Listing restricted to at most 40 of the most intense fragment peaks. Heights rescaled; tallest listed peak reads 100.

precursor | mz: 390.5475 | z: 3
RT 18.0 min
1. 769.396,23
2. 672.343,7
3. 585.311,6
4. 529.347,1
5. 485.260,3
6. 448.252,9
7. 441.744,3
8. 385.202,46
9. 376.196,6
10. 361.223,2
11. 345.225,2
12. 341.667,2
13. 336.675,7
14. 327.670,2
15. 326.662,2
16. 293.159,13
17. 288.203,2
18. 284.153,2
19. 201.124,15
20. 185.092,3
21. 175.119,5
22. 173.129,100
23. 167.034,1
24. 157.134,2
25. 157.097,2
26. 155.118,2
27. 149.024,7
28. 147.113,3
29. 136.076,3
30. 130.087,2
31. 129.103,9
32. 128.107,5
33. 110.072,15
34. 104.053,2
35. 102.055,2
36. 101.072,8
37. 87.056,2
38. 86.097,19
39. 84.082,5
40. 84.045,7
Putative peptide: TVSLPSHSVSR
Conf.: almost certain, 99%
Other possibilities: none found
Modifications: none
Theoretical neutral mass: 1168.6200 Da
Error: +0.5 ppm
Explained intensity: 81%
Backbone bonds with an ion: 8 of 10
Protein: UPF0276 protein plu0081 (plu0081, Q7NA64)
Precursor neutral mass: 1168.621 Da
Order not fixed by the main ion series: T1-V2, V9-S10
Fragment ions:
- 86.097: imm L/I
- 110.072: imm H
- 157.097: PS-CO internal
- 173.129: a2
- 175.119: y1
- 185.092: PS internal
- 201.124: b2
- 284.153: y5-H2O++
- 293.159: y5++
- 327.670: y6-H2O++
- 336.675: y6++
- 361.223: y3
- 376.196: y7-H2O++
- 385.202: y7++
- 441.744: y8++
- 448.252: y4
- 485.260: y9++
- 585.311: parent++
- 672.343: y6
- 769.396: y7

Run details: Organism: Photorhabdus laumondii. Digestion was done with trypsin. The experiment used Q Exactive as its mass spectrometer.